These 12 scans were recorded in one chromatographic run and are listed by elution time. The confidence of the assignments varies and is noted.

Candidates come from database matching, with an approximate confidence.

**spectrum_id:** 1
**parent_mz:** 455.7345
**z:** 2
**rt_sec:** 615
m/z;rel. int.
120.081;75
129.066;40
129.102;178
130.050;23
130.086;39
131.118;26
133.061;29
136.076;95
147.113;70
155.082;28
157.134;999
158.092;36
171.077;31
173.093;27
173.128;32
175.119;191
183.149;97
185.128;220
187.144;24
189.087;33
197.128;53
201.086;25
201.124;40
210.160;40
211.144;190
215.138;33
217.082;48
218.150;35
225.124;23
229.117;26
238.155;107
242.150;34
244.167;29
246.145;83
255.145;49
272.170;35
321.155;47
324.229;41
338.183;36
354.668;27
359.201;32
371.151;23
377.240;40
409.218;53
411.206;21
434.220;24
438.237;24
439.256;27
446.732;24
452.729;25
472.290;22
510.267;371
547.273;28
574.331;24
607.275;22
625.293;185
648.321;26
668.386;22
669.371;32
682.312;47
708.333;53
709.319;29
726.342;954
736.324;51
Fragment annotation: no ion series assigned
Candidates: unassigned

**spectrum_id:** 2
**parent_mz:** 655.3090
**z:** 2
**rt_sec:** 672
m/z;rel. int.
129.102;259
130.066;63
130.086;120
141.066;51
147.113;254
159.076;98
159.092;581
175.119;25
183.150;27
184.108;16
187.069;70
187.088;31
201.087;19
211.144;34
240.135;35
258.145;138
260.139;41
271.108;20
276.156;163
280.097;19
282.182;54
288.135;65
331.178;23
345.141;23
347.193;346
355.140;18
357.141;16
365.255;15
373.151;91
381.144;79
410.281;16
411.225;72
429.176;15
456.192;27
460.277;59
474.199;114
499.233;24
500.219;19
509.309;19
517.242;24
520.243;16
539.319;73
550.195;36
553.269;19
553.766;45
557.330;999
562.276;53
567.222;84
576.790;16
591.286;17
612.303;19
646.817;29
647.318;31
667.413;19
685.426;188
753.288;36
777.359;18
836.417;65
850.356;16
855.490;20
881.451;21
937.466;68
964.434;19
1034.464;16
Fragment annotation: no ion series assigned
Candidates: none found

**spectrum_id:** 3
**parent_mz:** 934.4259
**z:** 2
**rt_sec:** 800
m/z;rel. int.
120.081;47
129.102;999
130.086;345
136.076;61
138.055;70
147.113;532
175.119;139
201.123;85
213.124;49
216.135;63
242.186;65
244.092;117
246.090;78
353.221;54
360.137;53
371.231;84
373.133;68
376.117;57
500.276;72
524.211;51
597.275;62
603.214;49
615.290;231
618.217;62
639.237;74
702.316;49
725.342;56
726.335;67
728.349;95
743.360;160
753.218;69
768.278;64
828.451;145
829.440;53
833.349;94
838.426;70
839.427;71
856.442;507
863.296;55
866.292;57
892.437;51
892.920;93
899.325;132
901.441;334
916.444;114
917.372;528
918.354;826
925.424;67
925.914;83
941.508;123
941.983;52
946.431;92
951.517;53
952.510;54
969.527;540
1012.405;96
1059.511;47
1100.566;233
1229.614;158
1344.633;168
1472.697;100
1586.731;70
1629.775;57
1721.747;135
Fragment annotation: no ion series assigned
Candidates: unassigned

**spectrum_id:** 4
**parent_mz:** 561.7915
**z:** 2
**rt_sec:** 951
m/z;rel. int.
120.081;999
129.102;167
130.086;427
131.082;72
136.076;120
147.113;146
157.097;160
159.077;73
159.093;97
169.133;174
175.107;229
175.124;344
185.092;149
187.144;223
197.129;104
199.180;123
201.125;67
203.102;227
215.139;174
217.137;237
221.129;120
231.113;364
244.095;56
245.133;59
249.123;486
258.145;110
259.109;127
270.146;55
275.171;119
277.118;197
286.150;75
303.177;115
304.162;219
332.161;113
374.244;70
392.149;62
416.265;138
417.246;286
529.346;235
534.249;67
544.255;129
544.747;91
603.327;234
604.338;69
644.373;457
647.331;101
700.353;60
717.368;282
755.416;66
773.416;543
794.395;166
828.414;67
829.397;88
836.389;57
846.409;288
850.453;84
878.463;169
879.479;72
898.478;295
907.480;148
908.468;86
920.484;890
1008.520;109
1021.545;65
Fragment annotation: 120.081: immonium F | 175.107: a2 | 185.092: b2-H2O | 203.102: b2 | 286.150: y2-NH3 | 303.177: y2 | 332.161: b3-H2O | 392.149: FED internal | 416.265: y3 | 529.346: y4 | 644.373: y5 | 773.416: y6 | 920.484: y7
Candidates:
1. TTFEDLIQR (0.99)
Share of listed intensity explained: 35% | Order taken from the database: Q8-R9

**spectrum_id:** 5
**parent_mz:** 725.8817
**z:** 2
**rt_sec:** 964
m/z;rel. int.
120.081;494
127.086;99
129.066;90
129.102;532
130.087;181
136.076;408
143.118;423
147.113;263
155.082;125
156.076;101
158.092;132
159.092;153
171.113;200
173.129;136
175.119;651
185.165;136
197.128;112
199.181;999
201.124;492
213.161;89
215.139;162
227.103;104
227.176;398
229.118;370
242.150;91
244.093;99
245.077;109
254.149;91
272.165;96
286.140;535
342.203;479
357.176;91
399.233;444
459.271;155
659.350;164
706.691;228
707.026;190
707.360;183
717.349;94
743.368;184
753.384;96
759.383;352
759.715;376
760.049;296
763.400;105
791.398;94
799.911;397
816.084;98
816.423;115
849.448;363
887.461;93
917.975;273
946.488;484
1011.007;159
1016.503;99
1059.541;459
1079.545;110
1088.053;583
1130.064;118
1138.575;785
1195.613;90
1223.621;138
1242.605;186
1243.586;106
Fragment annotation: no ion series assigned
Candidates: no peptide assigned

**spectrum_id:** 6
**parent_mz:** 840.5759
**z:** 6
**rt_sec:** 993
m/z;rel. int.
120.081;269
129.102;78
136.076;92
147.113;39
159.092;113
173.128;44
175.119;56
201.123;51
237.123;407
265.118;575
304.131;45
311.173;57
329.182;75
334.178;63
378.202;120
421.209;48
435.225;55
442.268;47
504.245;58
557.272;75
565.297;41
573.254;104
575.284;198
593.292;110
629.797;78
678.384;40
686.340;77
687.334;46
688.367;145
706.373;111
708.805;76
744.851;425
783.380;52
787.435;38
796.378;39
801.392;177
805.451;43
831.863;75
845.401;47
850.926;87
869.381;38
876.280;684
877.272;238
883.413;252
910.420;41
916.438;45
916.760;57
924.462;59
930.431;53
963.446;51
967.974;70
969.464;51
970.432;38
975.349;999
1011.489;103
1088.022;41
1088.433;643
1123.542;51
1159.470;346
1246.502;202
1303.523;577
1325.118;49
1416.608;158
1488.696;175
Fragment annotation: no ion series assigned
Candidates: no peptide assigned

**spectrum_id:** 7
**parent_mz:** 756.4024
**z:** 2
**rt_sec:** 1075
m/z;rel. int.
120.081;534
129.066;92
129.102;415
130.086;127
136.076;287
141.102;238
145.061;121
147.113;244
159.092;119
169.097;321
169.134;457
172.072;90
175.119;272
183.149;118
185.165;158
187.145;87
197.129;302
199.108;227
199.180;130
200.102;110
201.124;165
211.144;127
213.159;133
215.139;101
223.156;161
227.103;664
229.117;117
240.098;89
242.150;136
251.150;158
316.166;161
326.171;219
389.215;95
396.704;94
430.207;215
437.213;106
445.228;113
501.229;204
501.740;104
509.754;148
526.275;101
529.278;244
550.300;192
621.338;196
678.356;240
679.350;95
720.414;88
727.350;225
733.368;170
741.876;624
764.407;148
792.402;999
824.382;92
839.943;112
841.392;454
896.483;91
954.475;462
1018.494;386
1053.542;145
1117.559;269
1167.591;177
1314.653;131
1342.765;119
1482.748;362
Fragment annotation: no ion series assigned
Candidates: no reliable match

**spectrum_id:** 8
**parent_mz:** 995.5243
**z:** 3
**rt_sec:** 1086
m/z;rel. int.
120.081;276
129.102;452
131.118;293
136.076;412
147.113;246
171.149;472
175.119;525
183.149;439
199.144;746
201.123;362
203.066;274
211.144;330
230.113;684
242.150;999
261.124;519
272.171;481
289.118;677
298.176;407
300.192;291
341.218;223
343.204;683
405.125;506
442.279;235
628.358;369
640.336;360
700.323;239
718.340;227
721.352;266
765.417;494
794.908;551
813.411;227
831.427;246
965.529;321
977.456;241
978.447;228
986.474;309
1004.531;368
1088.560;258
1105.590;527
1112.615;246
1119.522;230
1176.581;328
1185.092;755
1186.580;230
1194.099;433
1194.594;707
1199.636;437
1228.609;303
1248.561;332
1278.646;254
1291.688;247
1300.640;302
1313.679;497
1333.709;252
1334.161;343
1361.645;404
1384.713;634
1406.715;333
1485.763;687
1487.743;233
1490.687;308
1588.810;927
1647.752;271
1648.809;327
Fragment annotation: no ion series assigned
Candidates: no peptide assigned

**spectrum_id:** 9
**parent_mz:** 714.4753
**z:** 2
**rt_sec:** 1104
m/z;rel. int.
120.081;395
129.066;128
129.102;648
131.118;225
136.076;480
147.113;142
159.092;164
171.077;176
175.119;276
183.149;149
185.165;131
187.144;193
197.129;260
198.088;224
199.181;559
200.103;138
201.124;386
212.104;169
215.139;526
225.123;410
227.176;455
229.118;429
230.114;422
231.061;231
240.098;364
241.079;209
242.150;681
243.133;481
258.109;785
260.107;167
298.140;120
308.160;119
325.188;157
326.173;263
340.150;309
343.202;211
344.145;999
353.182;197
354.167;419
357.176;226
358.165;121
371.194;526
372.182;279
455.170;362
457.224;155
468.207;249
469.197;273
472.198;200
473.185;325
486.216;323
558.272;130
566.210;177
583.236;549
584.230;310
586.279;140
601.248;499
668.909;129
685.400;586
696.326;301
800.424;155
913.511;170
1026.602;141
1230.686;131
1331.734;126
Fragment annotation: no ion series assigned
Candidates: no confident match
A peptide near this m/z would explain some peaks: LLLEAQAATGFLLDPVKGER, 3+, precursor 714.40. Ions: 175.119: y1 | 227.176: b2 | 685.400: y6 | 800.424: y7 | 913.511: y8 | 1230.686: y11 | 1331.734: y12

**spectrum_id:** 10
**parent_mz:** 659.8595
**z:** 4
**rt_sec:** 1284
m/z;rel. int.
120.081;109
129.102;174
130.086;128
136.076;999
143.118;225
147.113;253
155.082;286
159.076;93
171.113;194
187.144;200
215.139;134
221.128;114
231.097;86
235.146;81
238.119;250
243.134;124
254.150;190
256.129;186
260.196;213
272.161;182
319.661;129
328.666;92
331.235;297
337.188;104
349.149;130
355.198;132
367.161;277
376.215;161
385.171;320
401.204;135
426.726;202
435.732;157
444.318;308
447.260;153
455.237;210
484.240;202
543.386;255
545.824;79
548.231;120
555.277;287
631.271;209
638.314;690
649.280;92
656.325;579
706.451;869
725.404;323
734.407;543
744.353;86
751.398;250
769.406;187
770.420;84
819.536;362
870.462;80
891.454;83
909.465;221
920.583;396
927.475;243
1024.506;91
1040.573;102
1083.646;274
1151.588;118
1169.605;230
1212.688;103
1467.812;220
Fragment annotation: no ion series assigned
Candidates: unknown

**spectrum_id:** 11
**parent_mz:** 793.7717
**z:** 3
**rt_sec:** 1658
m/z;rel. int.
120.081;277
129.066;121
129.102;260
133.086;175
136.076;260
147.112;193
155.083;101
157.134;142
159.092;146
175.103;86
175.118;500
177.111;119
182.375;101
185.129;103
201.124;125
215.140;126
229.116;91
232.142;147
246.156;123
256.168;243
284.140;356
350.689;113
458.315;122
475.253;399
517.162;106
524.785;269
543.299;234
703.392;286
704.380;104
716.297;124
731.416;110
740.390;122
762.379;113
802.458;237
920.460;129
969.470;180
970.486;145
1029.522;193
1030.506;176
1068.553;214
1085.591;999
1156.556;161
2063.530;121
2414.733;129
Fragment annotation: 157.134: a2 | 159.092: immonium W | 175.118: y1 | 185.129: b2 | 232.142: y2 | 458.315: y4 | 543.299: y9++ | 703.392: y6 | 802.458: y7 | 969.470: b8 | 1068.553: b9 | 1085.591: y9
Candidates:
1. AIWNNIQEVLLPWVMNLIGR (0.90)
Share of listed intensity explained: 39% | Order taken from the database: A1-I2, W3-E8, P12-W13, M15-N16

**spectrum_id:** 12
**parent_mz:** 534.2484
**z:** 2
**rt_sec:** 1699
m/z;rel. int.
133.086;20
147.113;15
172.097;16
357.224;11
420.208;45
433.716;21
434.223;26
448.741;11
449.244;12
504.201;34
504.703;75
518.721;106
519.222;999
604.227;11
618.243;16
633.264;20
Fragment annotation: no ion series assigned
Candidates: no confident match

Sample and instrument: Single run from the rat cardiomyoblast cell line H9c2, labelled GA. The sample: strain: H9c2. The sample was digested using trypsin. Fragmentation method: HCD.